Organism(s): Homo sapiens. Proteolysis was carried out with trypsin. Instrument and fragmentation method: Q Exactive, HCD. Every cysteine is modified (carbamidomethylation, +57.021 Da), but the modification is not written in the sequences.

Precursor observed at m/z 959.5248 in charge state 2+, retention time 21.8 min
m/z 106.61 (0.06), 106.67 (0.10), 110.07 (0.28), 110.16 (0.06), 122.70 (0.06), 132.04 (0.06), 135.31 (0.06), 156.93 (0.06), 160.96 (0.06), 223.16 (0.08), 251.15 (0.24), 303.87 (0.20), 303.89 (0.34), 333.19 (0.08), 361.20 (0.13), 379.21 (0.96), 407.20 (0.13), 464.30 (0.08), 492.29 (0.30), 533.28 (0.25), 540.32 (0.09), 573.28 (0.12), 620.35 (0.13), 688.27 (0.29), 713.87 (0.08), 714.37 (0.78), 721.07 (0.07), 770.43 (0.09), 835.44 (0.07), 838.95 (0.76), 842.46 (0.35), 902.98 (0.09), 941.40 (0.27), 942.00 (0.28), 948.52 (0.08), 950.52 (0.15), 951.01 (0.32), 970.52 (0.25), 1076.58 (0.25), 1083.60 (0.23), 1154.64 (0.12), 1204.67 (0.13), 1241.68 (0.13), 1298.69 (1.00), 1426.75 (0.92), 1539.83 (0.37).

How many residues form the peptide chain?
17 residues long.

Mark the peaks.
1298.69 is y12 | 379.21 is b3 | 1426.75 is y13 | 714.37 is y6 | 838.95 is y15(2+) | 1539.83 is y14 | 842.46 is y7 | 951.01 is precursor-17(2+) | 492.29 is b4 | 110.07 is H immonium | 970.52 is y8 | 1076.58 is b10 | 251.15 is internal-HL | 1083.60 is y9 | 950.52 is precursor-18(2+) | 1241.68 is y11 | 1204.67 is b11 | 620.35 is b5 | 361.20 is b3-18 | 1154.64 is y10 | 902.98 is y16(2+) | 770.43 is y14(2+) | 333.19 is y3 | 464.30 is a4 | 713.87 is y13(2+) | 948.52 is b9 | 223.16 is internal-HL-28 | 835.44 is b8

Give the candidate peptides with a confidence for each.
LQHLQGSALQKPFHASR - 0.99

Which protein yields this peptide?
Coiled-coil domain-containing protein 22 (CCDC22, O60826), residues 152 to 168.

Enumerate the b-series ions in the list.
b3, b4, b5, b8, b9, b10 and b11.

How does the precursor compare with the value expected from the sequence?
The m/z calculates to 959.5239, so the error is +0.9 ppm.

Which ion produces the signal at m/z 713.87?
The peak at m/z 713.87 comes from y13(2+), that is, the last 13 residues (QGSALQKPFHASR), charge 2+.